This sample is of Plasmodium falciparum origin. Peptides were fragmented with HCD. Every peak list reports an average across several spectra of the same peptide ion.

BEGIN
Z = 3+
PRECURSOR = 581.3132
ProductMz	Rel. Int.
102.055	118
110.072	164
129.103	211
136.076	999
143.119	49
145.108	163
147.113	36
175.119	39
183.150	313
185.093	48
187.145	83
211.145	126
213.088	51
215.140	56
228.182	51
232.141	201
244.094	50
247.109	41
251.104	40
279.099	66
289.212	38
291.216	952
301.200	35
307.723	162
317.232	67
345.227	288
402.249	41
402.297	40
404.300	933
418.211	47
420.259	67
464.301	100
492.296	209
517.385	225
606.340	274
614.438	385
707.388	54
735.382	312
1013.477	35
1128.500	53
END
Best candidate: (itraq4)-SIFNEYDDPILK(itraq4) 99%
Formula: C75[13C]6H124N16[15N]2O24; Share of listed intensity explained: 86%; Bonds covered: 10 of 11
Ion assignments:
imm(Y): 136.08
y1: 291.22
y2: 404.30
y4: 614.44
internal-PI-CO: 183.15
b5: 735.38
b2: 345.23
b4: 606.34
y3: 517.39
b3: 492.30
b1: 232.14
intact tag: 145.11
y4 2+: 307.72
internal-PI: 211.15
imm(E): 102.06
a3: 464.30
a2: 317.23
internal-YD: 279.10
a5: 707.39
b8: 1128.50
internal-DP: 213.09
internal-NE: 244.09
internal-DP-CO: 185.09
internal-YD-CO: 251.10
b7: 1013.48